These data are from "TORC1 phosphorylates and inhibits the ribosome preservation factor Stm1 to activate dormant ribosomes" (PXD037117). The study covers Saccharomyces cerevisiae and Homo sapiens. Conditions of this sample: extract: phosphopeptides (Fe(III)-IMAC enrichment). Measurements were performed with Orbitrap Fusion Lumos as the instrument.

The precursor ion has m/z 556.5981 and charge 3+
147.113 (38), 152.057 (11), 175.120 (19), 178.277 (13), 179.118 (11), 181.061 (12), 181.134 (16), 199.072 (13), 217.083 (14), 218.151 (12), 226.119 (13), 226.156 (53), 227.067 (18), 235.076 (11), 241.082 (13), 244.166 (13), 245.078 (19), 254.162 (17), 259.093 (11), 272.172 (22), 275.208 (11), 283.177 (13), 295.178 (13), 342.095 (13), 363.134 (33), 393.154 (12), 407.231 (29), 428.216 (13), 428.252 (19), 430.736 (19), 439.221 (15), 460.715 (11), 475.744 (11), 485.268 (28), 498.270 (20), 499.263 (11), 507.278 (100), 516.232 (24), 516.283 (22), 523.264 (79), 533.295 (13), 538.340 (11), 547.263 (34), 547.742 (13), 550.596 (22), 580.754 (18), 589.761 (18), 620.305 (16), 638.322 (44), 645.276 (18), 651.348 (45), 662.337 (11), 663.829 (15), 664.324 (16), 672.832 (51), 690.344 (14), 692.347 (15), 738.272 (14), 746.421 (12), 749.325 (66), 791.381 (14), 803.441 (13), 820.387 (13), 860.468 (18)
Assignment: unidentified
Observed mass: 1666.772 Da